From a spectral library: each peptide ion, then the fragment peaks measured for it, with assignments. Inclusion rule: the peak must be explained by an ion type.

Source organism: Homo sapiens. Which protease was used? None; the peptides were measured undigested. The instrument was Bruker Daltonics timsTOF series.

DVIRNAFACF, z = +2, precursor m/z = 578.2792
269.090 <7> (y2)
455.267 <4> (internal-IRNA)
598.326 <13> (b5)
641.365 <14> (a6)
669.364 <63> (b6)
788.439 <27> (a7)
799.404 <6> (b7-NH3)
816.433 <81> (b7)
828.374 <10> (y7)
859.472 <42> (a8)
870.448 <4> (b8-NH3)
887.467 <100> (b8)
941.460 <17> (y8)
962.479 <17> (a9)
990.478 <55> (b9)
How sure: 99%

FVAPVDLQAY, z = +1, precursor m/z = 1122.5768
312.150 <22> (internal-PVD)
425.234 <23> (internal-PVDL)
428.211 <7> (internal-DLQA)
553.288 <28> (internal-PVDLQ)
592.257 <8> (y5-NH3)
611.306 <13> (b6-H2O)
624.329 <58> (internal-PVDLQA)
629.325 <15> (b6)
714.410 <20> (a7)
724.408 <10> (b7-H2O)
742.402 <35> (b7)
788.377 <14> (y7-NH3)
805.406 <100> (y7)
852.456 <15> (b8-H2O)
870.462 <41> (b8)
876.439 <47> (y8)
941.504 <60> (b9)
How sure: 99%

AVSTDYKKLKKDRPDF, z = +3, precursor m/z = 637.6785
509.782 <1> (y8²⁺)
534.262 <2> (y4)
613.999 <1> (y15³⁺)
649.288 <3> (y5)
776.925 <3> (y12²⁺)
862.457 <1> (y14-NH3²⁺)
905.477 <4> (y7)
1018.559 <3> (y8)
1134.628 <2> (b10)
1146.654 <5> (y9)
1437.810 <6> (y11)
1653.891 <13> (y13)
1740.918 <100> (y14)
1839.987 <13> (y15)
1911.023 <73> (precursor)
How sure: 99%

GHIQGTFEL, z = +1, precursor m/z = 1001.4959
408.209 <18> (y3)
436.222 <49> (b4)
493.251 <21> (b5)
548.277 <19> (y5-H2O)
566.306 <24> (a6)
576.286 <35> (b6-H2O)
594.291 <59> (b6)
676.324 <50> (y6-H2O)
694.335 <64> (y6)
723.352 <45> (b7-H2O)
741.361 <68> (b7)
807.406 <26> (y7)
852.405 <25> (b8-H2O)
870.405 <100> (b8)
944.482 <18> (y8)
983.495 <18> (precursor-H2O)
984.498 <59> (precursor-NH3)
How sure: 99%

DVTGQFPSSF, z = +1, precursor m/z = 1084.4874
287.130 <7> (internal-TGQ)
316.146 <7> (b3)
340.145 <6> (y3)
419.186 <14> (y4-H2O)
434.197 <7> (internal-TGQF)
437.198 <79> (y4)
483.212 <9> (b5-H2O)
501.227 <36> (b5)
584.265 <92> (y5)
620.299 <27> (a6)
630.281 <24> (b6-H2O)
631.269 <12> (b6-NH3)
648.292 <100> (b6)
752.332 <6> (y7-NH3)
769.349 <6> (y7)
832.383 <10> (b8)
870.388 <12> (y8)
919.416 <24> (b9)
1066.469 <12> (precursor-H2O)
How sure: 99%

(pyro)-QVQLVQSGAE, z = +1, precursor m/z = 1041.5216
311.165 <3> (a3)
339.161 <63> (b3)
344.152 <3> (internal-QSGA)
363.146 <9> (y4)
424.250 <19> (a4)
452.246 <93> (b4)
473.195 <17> (y5-H2O)
474.191 <3> (y5-H2O iso1)
491.205 <27> (y5)
523.315 <22> (a5)
534.284 <3> (b5-NH3)
551.313 <100> (b5)
572.263 <3> (y6-H2O)
590.271 <15> (y6)
679.372 <18> (b6)
685.342 <3> (y7-H2O)
703.360 <5> (y7)
748.399 <6> (b7-H2O)
766.402 <31> (b7)
805.416 <16> (b8-H2O)
813.407 <3> (y8-H2O)
823.429 <5> (b8)
831.408 <3> (y8)
876.447 <4> (b9-H2O)
894.468 <3> (b9)
1023.483 <11> (precursor-H2O)
How sure: 99%